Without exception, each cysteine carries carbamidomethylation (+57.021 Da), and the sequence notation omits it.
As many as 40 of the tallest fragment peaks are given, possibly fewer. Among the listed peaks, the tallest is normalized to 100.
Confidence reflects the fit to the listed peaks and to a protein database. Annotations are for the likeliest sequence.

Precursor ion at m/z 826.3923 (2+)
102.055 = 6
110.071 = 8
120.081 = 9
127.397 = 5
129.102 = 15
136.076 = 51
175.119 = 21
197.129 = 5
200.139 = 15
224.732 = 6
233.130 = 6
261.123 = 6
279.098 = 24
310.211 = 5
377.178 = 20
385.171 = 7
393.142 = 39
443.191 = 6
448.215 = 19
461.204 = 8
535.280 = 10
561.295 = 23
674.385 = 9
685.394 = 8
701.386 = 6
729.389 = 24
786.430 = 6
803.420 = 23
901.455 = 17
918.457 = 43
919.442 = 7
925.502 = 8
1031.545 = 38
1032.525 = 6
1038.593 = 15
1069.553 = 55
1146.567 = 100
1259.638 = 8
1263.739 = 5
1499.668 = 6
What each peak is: {"immonium E": 102.055, "immonium Y": 136.076, "y1": 175.119, "b2": 279.098, "y3": 377.178, "b3": 393.142, "y4": 448.215, "y5": 561.295, "y6": 674.385, "y7": 803.420, "y8": 918.457, "y9": 1031.545, "y10": 1146.567, "y11": 1259.638}
Suggested sequence: YDNIDLDEILASDR
Probability correct: 99%
PTMs: none; Molecular formula: C70H110N18O28; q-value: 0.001; Taxon: Periplaneta americana; Order taken from the database: Y1-D2, S12-D13

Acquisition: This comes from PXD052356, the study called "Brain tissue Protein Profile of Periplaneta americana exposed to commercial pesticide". The biological source of the sample is Periplaneta americana. Proteome of brain tissue from American cockroaches killed by exposure to a commercial pesticide (Laxman Rekha) was profiled to identify proteins expressed under pesticide stress. A single pooled brain lysate from treated insects was analysed. The sample: material: brain tissue; treatment: commercial pesticide (Laxman Rekha). Proteolysis was carried out with trypsin. Mass spectrometer: Q Exactive. Fragmentation method: HCD.